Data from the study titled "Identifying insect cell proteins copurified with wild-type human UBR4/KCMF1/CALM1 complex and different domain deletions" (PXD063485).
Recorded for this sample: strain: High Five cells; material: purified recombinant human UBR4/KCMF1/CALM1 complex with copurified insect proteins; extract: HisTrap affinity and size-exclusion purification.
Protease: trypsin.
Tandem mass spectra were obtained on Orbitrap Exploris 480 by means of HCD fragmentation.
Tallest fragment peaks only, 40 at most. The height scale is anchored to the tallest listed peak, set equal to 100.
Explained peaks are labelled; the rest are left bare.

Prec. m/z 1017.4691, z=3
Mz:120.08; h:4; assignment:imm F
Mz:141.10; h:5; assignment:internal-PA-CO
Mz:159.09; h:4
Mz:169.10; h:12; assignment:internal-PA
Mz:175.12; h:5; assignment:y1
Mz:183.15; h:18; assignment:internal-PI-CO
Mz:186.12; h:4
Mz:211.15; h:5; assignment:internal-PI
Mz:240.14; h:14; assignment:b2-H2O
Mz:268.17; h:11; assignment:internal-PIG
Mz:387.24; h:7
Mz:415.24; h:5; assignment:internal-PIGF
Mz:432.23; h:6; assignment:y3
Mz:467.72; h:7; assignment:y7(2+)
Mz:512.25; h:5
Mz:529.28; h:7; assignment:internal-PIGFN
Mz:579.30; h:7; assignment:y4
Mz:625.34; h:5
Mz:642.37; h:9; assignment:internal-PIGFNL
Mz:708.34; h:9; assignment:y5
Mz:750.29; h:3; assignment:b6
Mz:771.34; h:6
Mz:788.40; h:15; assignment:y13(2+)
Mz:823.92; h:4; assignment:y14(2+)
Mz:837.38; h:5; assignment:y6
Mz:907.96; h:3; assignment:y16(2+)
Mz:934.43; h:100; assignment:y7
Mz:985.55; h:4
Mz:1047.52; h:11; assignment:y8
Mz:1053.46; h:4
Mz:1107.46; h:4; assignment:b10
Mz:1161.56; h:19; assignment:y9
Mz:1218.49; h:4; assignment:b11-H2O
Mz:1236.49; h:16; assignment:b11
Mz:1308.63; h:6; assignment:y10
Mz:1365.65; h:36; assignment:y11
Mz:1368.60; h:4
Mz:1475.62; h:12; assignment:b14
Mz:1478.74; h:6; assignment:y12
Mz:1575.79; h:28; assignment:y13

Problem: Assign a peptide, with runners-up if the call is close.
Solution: EKDMMDATNAEPAAPIGFNLPEEFQER [0.99]

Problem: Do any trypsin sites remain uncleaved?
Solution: 1 (after K2).

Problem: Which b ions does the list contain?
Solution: b6, b10, b11 and b14.

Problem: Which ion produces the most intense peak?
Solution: At m/z 934.43: y7, corresponding to the last 7 residues (PEEFQER), charge 1+.

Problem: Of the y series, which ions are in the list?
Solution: y1, y3, y4, y5, y6, y7, y8, y9, y10, y11, y12, y13, y14 and y16.